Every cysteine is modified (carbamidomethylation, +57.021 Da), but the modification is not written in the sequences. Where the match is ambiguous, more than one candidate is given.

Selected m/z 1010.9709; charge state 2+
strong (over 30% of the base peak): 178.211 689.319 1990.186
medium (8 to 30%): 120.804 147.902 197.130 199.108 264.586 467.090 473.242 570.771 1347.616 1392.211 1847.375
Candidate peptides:
- TPSFIQDVVTEDTDYYK, 0.90
Mods: none
Molecular formula: C91H133N19O33
Theoretical neutral mass: 2019.9313 Da
Explained intensity: 26%
Backbone bonds with an ion: 4 of 16
Protein match: Uncharacterized protein LOC113505809 (LOC113505809, A0A7E5WVX4)
Species: Trichoplusia ni
Measured neutral mass: 2019.927 Da
Marked peaks: b2 at 199.108 | y3 at 473.242 | y5 at 689.319 | y11 at 1347.616

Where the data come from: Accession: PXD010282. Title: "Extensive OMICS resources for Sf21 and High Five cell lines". Organisms in this study: Spodoptera frugiperda and Trichoplusia ni. Sample conditions: strain: High Five; material: cells; extract: tryptic peptides, high pH reversed-phase prefractionated; method: MaxQuant Andromeda peak list, HCD FTMS. Cleaved with trypsin. The peak lists were processed by MaxQuant, which moves fragments of known charge to their 1+ m/z.